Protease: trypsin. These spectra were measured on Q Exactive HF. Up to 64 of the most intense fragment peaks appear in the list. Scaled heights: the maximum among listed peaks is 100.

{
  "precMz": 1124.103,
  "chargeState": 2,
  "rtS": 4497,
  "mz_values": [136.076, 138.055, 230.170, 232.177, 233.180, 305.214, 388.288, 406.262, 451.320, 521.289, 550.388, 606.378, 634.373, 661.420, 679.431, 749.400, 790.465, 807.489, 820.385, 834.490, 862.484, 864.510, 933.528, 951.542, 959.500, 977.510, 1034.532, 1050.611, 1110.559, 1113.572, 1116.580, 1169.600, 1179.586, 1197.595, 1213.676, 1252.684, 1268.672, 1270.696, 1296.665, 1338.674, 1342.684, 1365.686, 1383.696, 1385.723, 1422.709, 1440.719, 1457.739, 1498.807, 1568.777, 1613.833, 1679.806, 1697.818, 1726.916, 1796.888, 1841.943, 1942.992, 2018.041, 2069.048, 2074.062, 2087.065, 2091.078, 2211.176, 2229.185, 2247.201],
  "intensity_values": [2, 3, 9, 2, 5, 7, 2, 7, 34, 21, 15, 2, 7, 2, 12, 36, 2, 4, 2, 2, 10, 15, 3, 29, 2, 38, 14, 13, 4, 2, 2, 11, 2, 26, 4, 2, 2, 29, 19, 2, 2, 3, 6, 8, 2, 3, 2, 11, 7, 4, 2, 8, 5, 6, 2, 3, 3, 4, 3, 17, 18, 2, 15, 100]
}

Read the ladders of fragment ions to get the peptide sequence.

Precursor neutral mass is 2246.191 Da (m/z 1124.103, charge state 2+).

y ladder as read from the C-terminus, with water plus a proton (19.018) as the base:
y1 451.320: +432.302 = K(+304.21)
y2 550.388: +99.068 = V
y3 679.431: +129.043 = E
y4 807.489: +128.058 = Q
y5 864.510: +57.021 = G
y6 951.542: +87.032 = S
y7 1050.611: +99.069 = V
y8 1213.676: +163.065 = Y
y9 1270.696: +57.020 = G
y10 1385.723: +115.027 = D
y11 1498.807: +113.084 = L/I
y12 1613.833: +115.026 = D
y13 1726.916: +113.083 = L/I
y14 1841.943: +115.027 = D
The gap from the last y ion to the whole peptide (MH+) is 405.26, which corresponds to T with the terminal +304.21

b series, N-terminal residue first, counted from a proton (1.007):
b1 406.262: +405.255 = T with the terminal +304.21
b2 521.289: +115.027 = D
b3 634.373: +113.084 = L/I
b4 749.400: +115.027 = D
b5 862.484: +113.084 = L/I
b6 977.510: +115.026 = D
b7 1034.532: +57.022 = G
b8 1197.595: +163.063 = Y
b9 1296.665: +99.070 = V
b10 1383.696: +87.031 = S
b11 1440.719: +57.023 = G
b12 1568.777: +128.058 = Q
b13 1697.818: +129.041 = E
b14 1796.888: +99.070 = V
MH+ less water exceeds the last b ion by 432.30, corresponding to K(+304.21)

The matched sequence, [TMTpro]-TDLDLDGYVSGQEVK[TMTpro], has a theoretical mass of 2246.193 Da. These steps cannot tell L from I.

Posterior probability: 99%
Identified fragments: imm. Y = 136.076, intact tag = 305.214, b1 = 406.262, y1 = 451.320, b2 = 521.289, y2 = 550.388, a3 = 606.378, b3 = 634.373, y3-H2O = 661.420, y3 = 679.431, b4 = 749.400, y4-NH3 = 790.465, y4 = 807.489, a5 = 834.490, b5 = 862.484, y5 = 864.510, y6-H2O = 933.528, y6 = 951.542, b6-H2O = 959.500, b6 = 977.510, b7 = 1034.532, y7 = 1050.611, a8 = 1169.600, b8-H2O = 1179.586, b8 = 1197.595, y8 = 1213.676, y9-H2O = 1252.684, a9 = 1268.672, y9 = 1270.696, b9 = 1296.665, b10-H2O = 1365.686, b10 = 1383.696, y10 = 1385.723, b11-H2O = 1422.709, b11 = 1440.719, y11 = 1498.807, b12 = 1568.777, y12 = 1613.833, b13-H2O = 1679.806, b13 = 1697.818, y13 = 1726.916, b14 = 1796.888, y14 = 1841.943, precursor = 2247.201